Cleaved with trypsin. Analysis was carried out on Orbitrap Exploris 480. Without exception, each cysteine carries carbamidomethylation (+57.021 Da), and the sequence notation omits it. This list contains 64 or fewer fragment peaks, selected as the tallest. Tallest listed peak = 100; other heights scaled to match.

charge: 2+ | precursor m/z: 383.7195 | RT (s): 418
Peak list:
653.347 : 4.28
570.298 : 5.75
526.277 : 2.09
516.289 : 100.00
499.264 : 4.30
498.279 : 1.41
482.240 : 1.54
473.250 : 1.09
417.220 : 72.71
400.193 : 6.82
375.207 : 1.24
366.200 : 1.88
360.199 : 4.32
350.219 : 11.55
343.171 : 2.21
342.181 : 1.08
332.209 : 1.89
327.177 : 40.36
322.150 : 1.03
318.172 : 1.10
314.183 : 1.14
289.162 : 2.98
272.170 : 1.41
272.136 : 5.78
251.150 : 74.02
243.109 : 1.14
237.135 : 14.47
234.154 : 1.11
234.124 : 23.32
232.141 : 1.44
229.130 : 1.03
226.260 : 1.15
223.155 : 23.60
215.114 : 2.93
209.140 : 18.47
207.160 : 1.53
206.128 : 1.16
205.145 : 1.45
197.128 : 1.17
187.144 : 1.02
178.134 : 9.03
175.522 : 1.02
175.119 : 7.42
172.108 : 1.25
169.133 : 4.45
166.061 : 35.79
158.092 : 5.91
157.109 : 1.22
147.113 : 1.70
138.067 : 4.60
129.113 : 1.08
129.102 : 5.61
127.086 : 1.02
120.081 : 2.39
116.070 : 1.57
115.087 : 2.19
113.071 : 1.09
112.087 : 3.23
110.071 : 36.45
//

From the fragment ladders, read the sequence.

The precursor m/z of 383.7195 at charge 2+ translates to a neutral mass of 765.424 Da.

y ladder, read from the C-terminal end, beginning with water plus a proton (19.018):
y1 175.119: +156.101 = R
y2 232.141: +57.022 = G
y3 289.162: +57.021 = G
y4 360.199: +71.037 = A
y5 417.220: +57.021 = G
y6 516.289: +99.069 = V
y7 653.347: +137.058 = H
From the end of the y ladder to the whole peptide (MH+): 113.08 = L/I

From the N-terminus, the b series, with one proton (1.007) as its origin:
b2 251.150: +250.143 = tentatively H + L/I, order unknown
b3 350.219: +99.069 = V

The match is the peptide LHVGAGGR. Its calculated mass is 765.425 Da. Telling L from I takes more than these masses.

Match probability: 99%
Marked peaks: 110.071 H immonium, 112.087 R-NH3 immonium, 129.113 R immonium, 157.109 y1-H2O, 158.092 y1-NH3, 175.119 y1, 209.140 internal-HV-CO, 215.114 y2-NH3, 223.155 a2, 232.141 y2, 237.135 internal-HV, 243.109 internal-GAGG, 251.150 b2, 272.136 y3-NH3, 289.162 y3, 327.177 y7++, 332.209 b3-H2O, 343.171 y4-NH3, 350.219 b3, 360.199 y4, 375.207 parent-NH3++, 400.193 y5-NH3, 417.220 y5, 499.264 y6-NH3, 516.289 y6, 653.347 y7